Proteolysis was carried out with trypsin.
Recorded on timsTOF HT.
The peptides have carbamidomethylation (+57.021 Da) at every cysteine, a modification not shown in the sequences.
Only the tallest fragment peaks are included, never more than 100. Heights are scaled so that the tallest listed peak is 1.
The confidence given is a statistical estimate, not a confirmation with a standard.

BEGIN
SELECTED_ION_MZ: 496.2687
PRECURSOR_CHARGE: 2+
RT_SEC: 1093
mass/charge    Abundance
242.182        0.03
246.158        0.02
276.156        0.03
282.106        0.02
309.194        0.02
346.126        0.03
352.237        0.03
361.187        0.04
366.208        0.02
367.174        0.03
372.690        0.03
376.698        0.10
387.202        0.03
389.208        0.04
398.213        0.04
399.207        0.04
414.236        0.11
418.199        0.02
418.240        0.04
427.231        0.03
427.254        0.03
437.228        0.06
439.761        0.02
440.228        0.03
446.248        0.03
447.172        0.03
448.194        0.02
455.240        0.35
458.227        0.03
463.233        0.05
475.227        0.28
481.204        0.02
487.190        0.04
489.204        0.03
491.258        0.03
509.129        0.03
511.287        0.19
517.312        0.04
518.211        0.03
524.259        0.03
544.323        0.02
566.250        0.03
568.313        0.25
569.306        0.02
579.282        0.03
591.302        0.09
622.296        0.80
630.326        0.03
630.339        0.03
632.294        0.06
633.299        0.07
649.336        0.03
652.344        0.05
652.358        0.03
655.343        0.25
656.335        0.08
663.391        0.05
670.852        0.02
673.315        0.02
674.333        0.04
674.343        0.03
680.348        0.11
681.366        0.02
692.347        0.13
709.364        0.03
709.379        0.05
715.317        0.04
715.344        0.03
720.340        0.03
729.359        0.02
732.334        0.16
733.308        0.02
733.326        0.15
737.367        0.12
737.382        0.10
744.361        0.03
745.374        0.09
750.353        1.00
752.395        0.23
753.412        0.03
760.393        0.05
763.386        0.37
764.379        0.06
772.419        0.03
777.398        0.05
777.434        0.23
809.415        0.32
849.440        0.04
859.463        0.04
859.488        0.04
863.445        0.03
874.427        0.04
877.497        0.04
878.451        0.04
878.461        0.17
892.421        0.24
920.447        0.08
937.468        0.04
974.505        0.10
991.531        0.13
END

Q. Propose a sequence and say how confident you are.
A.
- IKQFGGDAR 99%

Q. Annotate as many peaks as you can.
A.
242.182,b2
246.158,y2
352.237,b3-H2O
361.187,y3
367.174,y7-NH3++
418.199,y4
475.227,y5
517.312,b4
622.296,y6
729.359,b7-NH3
732.334,y7-H2O
733.326,y7-NH3
750.353,y7
878.451,y8
991.531,prec

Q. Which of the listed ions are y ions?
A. y2, y3, y4, y5, y6, y7 and y8.